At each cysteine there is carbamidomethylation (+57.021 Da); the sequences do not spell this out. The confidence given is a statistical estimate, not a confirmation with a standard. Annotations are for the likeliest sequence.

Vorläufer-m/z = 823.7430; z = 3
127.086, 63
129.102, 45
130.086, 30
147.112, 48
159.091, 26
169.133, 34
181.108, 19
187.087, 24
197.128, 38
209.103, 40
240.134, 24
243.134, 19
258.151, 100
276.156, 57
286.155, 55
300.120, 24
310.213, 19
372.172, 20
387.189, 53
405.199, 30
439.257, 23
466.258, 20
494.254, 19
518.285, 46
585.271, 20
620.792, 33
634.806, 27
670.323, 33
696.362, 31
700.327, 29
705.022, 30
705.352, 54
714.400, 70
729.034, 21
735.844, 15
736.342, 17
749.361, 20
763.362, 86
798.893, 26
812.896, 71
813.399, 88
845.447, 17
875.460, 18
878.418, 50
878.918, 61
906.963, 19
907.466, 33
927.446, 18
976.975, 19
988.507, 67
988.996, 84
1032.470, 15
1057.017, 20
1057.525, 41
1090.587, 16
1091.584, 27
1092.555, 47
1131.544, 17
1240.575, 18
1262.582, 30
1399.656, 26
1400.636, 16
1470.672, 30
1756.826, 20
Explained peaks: 147.11 y1+ +K | 276.16 y2+ +E | 405.20 y3+ +E | 518.29 y4+ +L | 714.40 y6+ +PV | 845.45 y7+ +M | 906.96 y15++ | 988.51 y16++ +Y | 1057.02 y17++ +H | 705.02 y17+++ | 1092.56 y18++ +A | 286.16 b2+ +VW | 494.25 b4+ +AH | 763.36 b12++ | 812.90 b13++ +V | 878.42 b14++ +M | 129.10 y1-H2O+ | 130.09 y1-NH3+ | 258.15 y2-H2O+ | 387.19 y3-H2O+ | 466.26 a4+ | 310.21 internal PVL | 439.26 internal PVLE | 159.09 W immonium | 705.35 y17+++ M+1 | 813.40 b13++ M+1 | 878.92 b14++ M+1 | 907.47 y15++ M+1 | 1057.53 y17++ M+1
Sequences that fit:
1. VWAHYEERPVEEVMPVLEEK: 0.99
Mods: none | Molecular formula: C112H169N27O34S | Mass error: +1.0 ppm | Matched intensity: 59% | Backbone bonds with an ion: 11 of 19 | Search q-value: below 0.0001 | From protein: Staphylococcal nuclease domain-containing protein 1 (Snd1, Q78PY7) | Measured neutral mass: 2468.207 Da

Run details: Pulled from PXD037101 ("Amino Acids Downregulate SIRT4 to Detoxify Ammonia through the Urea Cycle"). Taxon: Mus musculus. The sample: material: liver; extract: carbamyl-lysine peptide immunoenrichment. The protease here was trypsin. Mass spectrometer: Orbitrap Fusion Lumos. Fragmentation method: HCD.